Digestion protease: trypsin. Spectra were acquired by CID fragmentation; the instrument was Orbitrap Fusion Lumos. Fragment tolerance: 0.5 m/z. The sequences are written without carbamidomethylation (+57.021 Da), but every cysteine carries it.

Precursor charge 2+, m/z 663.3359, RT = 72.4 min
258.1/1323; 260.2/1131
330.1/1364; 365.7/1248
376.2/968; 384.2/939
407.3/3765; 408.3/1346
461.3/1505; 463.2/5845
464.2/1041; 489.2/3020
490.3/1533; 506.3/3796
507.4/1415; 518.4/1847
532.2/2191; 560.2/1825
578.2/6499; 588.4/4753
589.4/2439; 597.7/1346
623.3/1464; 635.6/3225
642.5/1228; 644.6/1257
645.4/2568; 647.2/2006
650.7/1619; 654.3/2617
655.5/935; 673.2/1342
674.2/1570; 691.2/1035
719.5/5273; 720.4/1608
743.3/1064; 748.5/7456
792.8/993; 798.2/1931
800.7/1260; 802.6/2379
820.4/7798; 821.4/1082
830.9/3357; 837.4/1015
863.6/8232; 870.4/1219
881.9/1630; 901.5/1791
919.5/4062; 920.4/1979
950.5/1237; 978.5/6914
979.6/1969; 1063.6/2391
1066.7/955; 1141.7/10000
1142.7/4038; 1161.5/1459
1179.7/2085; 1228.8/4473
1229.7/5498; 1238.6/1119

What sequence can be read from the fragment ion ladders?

In neutral form, the 2+ precursor at m/z 663.3359 has a mass of 1324.657 Da.

The y series is read from the C-terminus and starts from water plus a proton (19.018):
y2 260.2: +241.2 = a mass that would fit K/Q + L/I
y3 407.3: +147.1 = F
y4 506.3: +99.0 = V
y5 635.6: +129.3 = E
y6 748.5: +112.9 = L/I
y7 863.6: +115.1 = D
y8 978.5: +114.9 = D
y9 1141.7: +163.2 = Y
y10 1228.8: +87.1 = S
From the final y ion to the whole peptide (MH+): 96.9 = P

b ions, from the N-terminus, starting at a proton (1.007):
b? 463.2: +462.2 = unidentified residues
b? 578.2: +115.0 = D
b? 691.2: +113.0 = L/I
b? 820.4: +129.2 = E
b? 919.5: +99.1 = V
b? 1066.7: +147.2 = F
b? 1179.7: +113.0 = L/I
From the end of the b ladder to the whole peptide (MH+, less water): 128.0 = K/Q

Result: PSYDDLEVFLK, 1324.655 Da (calculated). The ladders do not distinguish L from I or K from Q.

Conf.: 99%
Annotation:
260.2,y2
407.3,y3
506.3,y4
635.6,y5
748.5,y6
863.6,y7
978.5,y8
1141.7,y9
1228.8,y10
463.2,b4
578.2,b5
691.2,b6
820.4,b7
919.5,b8
1066.7,b9
1179.7,b10
330.1,b3-18
560.2,b5-18
901.5,b8-18
1161.5,b10-18
654.3,prec-18^2
408.3,y3 isotope
464.2,b4 isotope
507.4,y4 isotope
821.4,b7 isotope
920.4,b8 isotope
979.6,y8 isotope
1142.7,y9 isotope